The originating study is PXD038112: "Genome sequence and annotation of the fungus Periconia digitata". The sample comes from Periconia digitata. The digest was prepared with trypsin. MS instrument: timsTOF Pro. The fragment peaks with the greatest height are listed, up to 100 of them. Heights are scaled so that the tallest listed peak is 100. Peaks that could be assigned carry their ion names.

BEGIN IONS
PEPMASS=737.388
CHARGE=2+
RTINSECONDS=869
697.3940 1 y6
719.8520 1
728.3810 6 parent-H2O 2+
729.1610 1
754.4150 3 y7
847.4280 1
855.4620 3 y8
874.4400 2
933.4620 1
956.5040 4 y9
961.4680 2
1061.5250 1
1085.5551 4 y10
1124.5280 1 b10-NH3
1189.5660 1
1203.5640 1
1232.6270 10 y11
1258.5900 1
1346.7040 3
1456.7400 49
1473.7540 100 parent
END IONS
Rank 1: QIFETTGHVQSVK
P(correct): 99%
Modified residues: none
Molecular formula: C65H104N18O21
Monoisotopic mass: 1472.7623 Da
Cleavages seen: 6 of 12
Taxon: Periconia digitata
Observed mass: 1472.761 Da